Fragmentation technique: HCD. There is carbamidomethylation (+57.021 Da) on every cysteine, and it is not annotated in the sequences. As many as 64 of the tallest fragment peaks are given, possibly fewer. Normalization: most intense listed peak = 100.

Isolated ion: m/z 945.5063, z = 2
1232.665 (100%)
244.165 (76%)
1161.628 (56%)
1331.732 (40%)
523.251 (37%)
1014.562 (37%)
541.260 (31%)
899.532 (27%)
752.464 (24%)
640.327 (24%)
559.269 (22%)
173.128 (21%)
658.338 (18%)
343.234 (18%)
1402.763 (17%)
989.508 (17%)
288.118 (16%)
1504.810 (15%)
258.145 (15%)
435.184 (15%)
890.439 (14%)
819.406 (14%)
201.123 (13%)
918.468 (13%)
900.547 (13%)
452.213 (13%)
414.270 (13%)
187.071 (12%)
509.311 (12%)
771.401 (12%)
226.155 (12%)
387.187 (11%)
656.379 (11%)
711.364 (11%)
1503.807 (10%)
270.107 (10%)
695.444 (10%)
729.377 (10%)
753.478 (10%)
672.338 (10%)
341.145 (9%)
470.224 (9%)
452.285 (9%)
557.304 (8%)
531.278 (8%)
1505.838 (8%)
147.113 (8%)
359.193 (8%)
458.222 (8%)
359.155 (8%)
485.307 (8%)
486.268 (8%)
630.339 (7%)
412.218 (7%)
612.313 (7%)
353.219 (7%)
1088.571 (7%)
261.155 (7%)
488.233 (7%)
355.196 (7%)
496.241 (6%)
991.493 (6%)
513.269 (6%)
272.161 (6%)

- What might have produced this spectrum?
  - SLGETAVAFDFGPLAAVPK, probability 0.99

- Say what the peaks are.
  147.11: y1
173.13: a2
187.07: int GE
201.12: b2
226.16: y2-H2O
244.17: y2
258.15: b3
270.11: int GET-H2O
272.16: int TAV
288.12: int GET
343.23: y3
353.22: int PLAA
359.16: int GETA
359.19: a4
387.19: b4
414.27: y4
452.29: int PLAAV
470.22: b5-H2O
485.31: y5
488.23: b5
531.28: a6
541.26: b6-H2O
559.27: b6
640.33: b7-H2O
658.34: b7
695.44: y7
711.36: b8-H2O
729.38: b8
752.46: y8
899.53: y9
1014.56: y10
1161.63: y11
1232.67: y12
1331.73: y13
1402.76: y14
1503.81: y15
1504.81: y15 iso1

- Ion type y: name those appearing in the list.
  y1, y2, y3, y4, y5, y7, y8, y9, y10, y11, y12, y13, y14 and y15.